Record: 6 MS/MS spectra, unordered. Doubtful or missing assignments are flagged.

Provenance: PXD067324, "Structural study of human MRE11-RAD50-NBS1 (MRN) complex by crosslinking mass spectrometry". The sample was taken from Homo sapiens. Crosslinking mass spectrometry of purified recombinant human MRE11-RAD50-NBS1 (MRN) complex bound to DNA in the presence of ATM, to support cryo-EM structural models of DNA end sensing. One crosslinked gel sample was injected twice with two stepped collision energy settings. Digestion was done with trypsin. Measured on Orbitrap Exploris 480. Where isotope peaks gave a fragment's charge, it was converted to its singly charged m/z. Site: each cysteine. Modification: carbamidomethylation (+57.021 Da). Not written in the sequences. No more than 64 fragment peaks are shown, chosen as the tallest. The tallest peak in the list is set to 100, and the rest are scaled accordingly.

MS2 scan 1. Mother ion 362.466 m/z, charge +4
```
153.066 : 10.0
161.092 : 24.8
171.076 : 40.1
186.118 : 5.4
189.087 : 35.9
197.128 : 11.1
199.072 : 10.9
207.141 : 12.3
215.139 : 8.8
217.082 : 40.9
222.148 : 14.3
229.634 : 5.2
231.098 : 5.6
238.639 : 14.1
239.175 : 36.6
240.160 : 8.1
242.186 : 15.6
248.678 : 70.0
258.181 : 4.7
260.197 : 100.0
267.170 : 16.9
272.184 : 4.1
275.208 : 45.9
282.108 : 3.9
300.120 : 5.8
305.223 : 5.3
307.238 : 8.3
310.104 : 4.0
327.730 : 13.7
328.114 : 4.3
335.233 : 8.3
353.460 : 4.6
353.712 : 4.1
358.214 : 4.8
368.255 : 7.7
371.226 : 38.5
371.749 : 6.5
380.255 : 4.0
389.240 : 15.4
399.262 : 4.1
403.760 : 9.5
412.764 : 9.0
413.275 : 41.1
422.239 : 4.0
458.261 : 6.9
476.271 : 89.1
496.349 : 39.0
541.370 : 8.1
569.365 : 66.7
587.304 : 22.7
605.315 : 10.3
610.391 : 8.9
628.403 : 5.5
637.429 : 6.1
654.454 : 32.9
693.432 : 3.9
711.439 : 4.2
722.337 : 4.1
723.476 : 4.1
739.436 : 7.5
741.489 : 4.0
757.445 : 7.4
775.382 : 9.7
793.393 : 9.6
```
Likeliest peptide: unidentified

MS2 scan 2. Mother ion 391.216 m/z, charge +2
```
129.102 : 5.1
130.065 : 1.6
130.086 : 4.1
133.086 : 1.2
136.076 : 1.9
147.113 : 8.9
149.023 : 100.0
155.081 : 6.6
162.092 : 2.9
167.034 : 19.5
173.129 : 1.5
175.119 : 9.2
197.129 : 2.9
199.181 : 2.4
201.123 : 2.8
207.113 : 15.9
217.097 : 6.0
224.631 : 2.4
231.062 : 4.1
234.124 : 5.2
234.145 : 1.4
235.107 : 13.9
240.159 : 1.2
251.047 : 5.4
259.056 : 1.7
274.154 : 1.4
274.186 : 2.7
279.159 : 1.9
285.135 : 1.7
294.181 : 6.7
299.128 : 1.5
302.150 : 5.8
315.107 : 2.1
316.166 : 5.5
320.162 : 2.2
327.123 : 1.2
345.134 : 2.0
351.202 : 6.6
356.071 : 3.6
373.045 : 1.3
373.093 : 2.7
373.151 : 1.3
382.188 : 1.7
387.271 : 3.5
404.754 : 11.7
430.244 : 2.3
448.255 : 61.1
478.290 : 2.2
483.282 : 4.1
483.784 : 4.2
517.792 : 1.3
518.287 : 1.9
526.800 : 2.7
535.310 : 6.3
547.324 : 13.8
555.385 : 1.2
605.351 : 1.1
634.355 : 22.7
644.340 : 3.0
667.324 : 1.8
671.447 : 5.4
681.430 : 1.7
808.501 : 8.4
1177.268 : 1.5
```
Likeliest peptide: FSVPGFK - 98%
Molecular formula: C39H56N8O9 | Monoisotopic mass: 780.4170 Da | Explained intensity: 41% | Protein's organism: Homo sapiens | Order not shown by the fragments: none
Ion assignments: 129.102 y(1)-H2O, 130.086 y(1)-NH3, 147.113 y(1), 207.113 a(2), 217.097 b(2)-H2O, 224.631 y(4)²⁺, 235.107 b(2), 294.181 y(2), 302.150 internal PGF, 316.166 b(3)-H2O, 351.202 y(3), 430.244 y(4)-H2O, 448.255 y(4), 547.324 y(5), 634.355 y(6)

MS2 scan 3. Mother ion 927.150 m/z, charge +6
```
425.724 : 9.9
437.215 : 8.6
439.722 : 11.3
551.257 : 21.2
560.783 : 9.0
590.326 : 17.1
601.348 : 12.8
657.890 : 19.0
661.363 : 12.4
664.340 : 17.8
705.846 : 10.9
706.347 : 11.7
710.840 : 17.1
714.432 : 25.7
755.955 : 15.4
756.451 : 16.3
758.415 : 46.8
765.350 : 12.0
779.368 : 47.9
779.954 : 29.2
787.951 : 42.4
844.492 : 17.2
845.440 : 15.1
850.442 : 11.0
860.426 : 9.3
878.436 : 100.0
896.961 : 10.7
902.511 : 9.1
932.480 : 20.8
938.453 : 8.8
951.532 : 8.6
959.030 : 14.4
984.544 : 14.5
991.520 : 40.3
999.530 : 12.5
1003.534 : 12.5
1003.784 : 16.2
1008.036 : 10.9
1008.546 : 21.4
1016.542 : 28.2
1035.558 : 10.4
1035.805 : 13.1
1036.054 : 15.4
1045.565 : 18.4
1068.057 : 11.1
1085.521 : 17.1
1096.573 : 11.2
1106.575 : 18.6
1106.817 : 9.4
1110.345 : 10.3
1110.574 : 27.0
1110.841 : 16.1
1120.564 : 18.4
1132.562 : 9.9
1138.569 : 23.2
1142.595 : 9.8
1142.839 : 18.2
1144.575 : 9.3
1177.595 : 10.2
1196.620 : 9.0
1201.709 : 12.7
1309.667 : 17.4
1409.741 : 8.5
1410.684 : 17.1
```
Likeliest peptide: unidentified

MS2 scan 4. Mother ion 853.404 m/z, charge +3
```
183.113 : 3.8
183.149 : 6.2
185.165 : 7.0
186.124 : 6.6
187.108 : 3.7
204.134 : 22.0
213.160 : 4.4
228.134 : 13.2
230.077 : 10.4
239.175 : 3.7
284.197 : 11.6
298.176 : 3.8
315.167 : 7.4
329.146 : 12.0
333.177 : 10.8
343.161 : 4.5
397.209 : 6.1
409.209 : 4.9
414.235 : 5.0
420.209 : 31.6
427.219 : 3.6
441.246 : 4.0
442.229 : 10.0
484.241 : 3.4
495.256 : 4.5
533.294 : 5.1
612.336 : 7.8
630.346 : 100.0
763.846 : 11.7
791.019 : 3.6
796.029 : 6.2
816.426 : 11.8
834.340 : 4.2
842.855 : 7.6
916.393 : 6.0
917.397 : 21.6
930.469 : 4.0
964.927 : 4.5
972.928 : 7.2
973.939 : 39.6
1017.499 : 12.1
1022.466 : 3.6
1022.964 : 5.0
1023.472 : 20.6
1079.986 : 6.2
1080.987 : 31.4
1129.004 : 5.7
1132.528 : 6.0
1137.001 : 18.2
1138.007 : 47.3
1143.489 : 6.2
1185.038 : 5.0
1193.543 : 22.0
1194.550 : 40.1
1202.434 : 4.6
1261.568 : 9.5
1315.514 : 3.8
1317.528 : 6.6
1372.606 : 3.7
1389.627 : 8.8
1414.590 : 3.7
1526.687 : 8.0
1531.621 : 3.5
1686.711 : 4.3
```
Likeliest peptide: none found

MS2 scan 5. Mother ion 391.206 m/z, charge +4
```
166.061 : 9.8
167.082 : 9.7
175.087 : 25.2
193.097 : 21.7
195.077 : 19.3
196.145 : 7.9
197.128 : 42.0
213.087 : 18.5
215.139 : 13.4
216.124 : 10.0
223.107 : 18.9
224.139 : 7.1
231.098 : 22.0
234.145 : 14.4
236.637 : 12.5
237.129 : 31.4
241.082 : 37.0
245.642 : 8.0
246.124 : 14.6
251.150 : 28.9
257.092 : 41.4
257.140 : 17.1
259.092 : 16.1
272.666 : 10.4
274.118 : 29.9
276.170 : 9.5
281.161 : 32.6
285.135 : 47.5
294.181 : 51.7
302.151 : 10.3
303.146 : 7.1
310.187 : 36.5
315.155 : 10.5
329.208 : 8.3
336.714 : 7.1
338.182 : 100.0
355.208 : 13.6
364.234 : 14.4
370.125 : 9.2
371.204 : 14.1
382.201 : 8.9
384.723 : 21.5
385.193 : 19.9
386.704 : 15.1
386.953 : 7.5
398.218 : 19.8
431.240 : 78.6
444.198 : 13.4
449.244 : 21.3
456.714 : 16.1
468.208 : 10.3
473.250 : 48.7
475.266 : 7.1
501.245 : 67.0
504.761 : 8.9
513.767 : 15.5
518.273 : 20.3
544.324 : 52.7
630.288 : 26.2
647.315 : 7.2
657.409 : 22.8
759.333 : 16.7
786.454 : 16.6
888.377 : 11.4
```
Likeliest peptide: unknown

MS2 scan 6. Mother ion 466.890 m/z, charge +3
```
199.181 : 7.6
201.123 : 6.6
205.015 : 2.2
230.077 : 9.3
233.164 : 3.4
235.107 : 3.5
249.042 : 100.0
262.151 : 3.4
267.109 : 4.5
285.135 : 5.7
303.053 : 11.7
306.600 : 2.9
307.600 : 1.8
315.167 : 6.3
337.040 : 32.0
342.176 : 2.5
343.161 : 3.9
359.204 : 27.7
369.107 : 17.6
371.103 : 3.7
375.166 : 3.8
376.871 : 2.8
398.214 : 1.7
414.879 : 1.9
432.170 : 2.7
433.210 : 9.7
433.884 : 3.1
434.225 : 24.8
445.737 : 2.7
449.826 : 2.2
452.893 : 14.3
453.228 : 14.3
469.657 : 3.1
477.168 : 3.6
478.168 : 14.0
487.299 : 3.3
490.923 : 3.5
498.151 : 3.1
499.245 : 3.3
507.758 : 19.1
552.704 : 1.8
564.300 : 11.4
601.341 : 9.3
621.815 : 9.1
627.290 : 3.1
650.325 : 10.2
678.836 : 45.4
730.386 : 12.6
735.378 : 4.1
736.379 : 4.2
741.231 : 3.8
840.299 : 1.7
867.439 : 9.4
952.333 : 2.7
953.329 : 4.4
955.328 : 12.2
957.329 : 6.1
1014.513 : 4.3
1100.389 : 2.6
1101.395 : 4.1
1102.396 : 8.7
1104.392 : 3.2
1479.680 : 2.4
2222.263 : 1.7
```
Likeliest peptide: none found